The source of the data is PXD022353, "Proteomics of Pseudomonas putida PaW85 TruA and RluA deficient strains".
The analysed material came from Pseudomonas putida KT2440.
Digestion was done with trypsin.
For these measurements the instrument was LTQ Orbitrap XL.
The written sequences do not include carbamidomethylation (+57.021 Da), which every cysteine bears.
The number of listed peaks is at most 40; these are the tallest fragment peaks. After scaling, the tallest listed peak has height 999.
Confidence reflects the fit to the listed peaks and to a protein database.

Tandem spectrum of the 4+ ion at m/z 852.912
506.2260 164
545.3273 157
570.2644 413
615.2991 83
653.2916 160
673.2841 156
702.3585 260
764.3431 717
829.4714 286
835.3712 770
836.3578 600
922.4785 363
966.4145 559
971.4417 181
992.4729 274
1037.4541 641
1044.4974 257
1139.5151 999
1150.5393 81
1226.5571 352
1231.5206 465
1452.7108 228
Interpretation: TLDDAVQQCAELAQAGDAVLLSPACASLDMFK
Probability correct: 60%
Close rivals: nothing close
Measured neutral mass: 3407.619 Da
Peak identities: 570.2644 = y10^2; 615.2991 = b6; 971.4417 = y8; 1139.5151 = y10; 1226.5571 = y11; 1231.5206 = b11; 1452.7108 = y13